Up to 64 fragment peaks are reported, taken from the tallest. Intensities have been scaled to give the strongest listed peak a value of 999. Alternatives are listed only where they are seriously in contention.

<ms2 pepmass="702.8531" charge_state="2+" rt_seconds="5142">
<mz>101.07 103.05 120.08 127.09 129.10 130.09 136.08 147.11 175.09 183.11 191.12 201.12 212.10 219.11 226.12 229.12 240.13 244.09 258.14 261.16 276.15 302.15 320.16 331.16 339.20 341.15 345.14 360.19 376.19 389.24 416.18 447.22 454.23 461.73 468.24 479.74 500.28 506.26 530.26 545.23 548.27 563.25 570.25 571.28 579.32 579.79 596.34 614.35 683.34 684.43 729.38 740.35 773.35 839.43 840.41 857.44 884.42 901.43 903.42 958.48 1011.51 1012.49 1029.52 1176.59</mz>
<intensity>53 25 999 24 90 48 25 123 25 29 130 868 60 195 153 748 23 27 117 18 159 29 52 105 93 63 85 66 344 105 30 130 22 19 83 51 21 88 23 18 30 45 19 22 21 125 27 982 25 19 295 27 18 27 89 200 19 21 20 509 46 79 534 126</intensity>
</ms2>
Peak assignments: {"101.07": "Q immonium", "120.08": "F immonium", "129.10": "y1-H2O", "130.09": "y1-NH3", "147.11": "y1", "191.12": "int FA-CO", "201.12": "a2", "219.11": "int FA", "226.12": "int PQ", "229.12": "b2", "244.09": "int QD", "258.14": "y2-H2O", "261.16": "int LF", "276.15": "y2", "302.15": "int FAT-H2O", "320.16": "int FAT", "339.20": "int PQI", "341.15": "int QDP", "345.14": "int TQD", "376.19": "b3", "389.24": "y3", "416.18": "int ATQD", "447.22": "b4", "454.23": "int DPQI", "479.74": "y8²⁺", "506.26": "y9-H2O²⁺", "530.26": "b5-H2O", "548.27": "b5", "579.79": "y10-H2O²⁺", "596.34": "y5-H2O", "614.35": "y5", "729.38": "y6", "773.35": "b7-H2O", "839.43": "y7-H2O", "840.41": "y7-NH3", "857.44": "y7", "958.48": "y8", "1011.51": "y9-H2O", "1012.49": "y9-NH3", "1029.52": "y9", "1176.59": "y10"}
Peptide call: DLFATQDPQIEK
How sure: 99%
Mods: none; Chemical formula: C62H97N15O22; Calculated mass: 1403.6933 Da; Precursor mass error: -1.1 ppm; Bond coverage: 9 of 11; Species: Homo sapiens; Precursor neutral mass: 1403.692 Da

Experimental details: Organism of origin: Homo sapiens. Experimental condition: method: Q Exactive, LC-MS/MS. The spectra were recorded with HCD fragmentation.